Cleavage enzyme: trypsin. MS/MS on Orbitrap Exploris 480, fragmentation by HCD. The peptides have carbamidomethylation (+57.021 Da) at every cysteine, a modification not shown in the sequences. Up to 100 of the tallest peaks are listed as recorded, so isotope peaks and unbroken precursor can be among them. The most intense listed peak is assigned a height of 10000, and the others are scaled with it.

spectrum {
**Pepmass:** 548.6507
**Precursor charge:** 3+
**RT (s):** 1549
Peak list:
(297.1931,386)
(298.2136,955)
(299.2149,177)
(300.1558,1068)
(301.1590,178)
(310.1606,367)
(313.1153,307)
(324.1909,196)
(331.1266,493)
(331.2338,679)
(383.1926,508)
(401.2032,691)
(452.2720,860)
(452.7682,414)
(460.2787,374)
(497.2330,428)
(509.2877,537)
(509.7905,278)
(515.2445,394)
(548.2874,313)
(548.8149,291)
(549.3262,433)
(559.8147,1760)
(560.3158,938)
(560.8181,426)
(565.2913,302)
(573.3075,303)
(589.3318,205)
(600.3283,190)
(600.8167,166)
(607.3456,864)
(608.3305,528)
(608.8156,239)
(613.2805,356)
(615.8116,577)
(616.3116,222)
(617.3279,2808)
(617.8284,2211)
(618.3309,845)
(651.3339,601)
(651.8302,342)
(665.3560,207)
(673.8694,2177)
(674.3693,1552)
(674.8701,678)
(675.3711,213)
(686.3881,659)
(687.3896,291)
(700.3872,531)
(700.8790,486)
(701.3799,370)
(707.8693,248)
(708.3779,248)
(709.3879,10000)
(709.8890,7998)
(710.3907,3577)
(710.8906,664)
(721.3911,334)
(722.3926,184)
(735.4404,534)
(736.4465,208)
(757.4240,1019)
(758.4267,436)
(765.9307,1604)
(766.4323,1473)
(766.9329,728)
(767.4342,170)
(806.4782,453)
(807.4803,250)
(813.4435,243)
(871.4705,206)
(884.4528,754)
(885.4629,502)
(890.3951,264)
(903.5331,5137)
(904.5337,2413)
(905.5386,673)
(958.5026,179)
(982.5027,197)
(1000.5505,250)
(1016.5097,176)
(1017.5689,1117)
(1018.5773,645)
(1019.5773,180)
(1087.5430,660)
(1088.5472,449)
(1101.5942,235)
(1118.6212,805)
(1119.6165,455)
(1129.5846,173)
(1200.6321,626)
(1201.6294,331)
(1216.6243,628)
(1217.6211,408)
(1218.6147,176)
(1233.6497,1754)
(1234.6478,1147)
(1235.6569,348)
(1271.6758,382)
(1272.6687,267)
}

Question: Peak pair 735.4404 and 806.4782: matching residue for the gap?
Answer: The distance between the peaks is 71.0378, which fits the residue mass of alanine (A), 71.0371.

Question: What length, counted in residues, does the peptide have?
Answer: Length: 15 residues.

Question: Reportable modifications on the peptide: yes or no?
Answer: No, nothing to report.

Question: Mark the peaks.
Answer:
* 331.2338 = y3 +LAK
* 460.2787 = y4 +E
* 607.3456 = y5 +F
* 735.4404 = y6 +K
* 806.4782 = y7 +A
* 903.5331 = y8 +P
* 452.2720 = y8++
* 1017.5689 = y9 +N
* 509.2877 = y9++
* 1118.6212 = y10 +T
* 559.8147 = y10++
* 1233.6497 = y11 +D
* 617.3279 = y11++
* 673.8694 = y12++ +I
* 709.3879 = y13++ +A
* 765.9307 = y14++ +I
* 298.2136 = b3 +IIA
* 589.3318 = y5-H2O
* 1000.5505 = y9-NH3
* 1101.5942 = y10-NH3
* 1216.6243 = y11-NH3
* 608.8156 = y11-NH3++
* 665.3560 = y12-NH3++
* 700.3872 = y13-H2O++
* 700.8790 = y13-NH3++
* 757.4240 = y14-NH3++
* 297.1931 = int. PAK
* 300.1558 = int. AID
* 313.1153 = int. DTN-H2O
* 331.1266 = int. DTN
* 401.2032 = int. AIDT
* 573.3075 = int. PAKFE
* 686.3881 = int. PAKFEL
* 299.2149 = b3 M+1
* 301.1590 = int. AID M+1
* 509.7905 = y9++ M+1
* 560.3158 = y10++ M+1
* 560.8181 = y10++ M+2
* 617.8284 = y11++ M+1
* 618.3309 = y11++ M+2
* 674.3693 = y12++ M+1
* 674.8701 = y12++ M+2
* 675.3711 = y12++ M+3
* 687.3896 = int. PAKFEL M+1
* 701.3799 = y13-NH3++ M+1
* 709.8890 = y13++ M+1
* 710.3907 = y13++ M+2
* 710.8906 = y13++ M+3
* 736.4465 = y6 M+1
* 766.4323 = y14++ M+1
* 766.9329 = y14++ M+2
* 767.4342 = y14++ M+3
* 807.4803 = y7 M+1
* 904.5337 = y8 M+1
* 905.5386 = y8 M+2
* 1018.5773 = y9 M+1
* 1019.5773 = y9 M+2
* 1119.6165 = y10 M+1
* 1217.6211 = y11-NH3 M+1
* 1218.6147 = y11-NH3 M+2
* 1234.6478 = y11 M+1
* 1235.6569 = y11 M+2

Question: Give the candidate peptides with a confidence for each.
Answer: IIAIDTNPAKFELAK (firm)

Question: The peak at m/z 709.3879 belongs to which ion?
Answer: Assignment for m/z 709.3879: y13++, i.e. the last 13 residues (AIDTNPAKFELAK), charge 2+.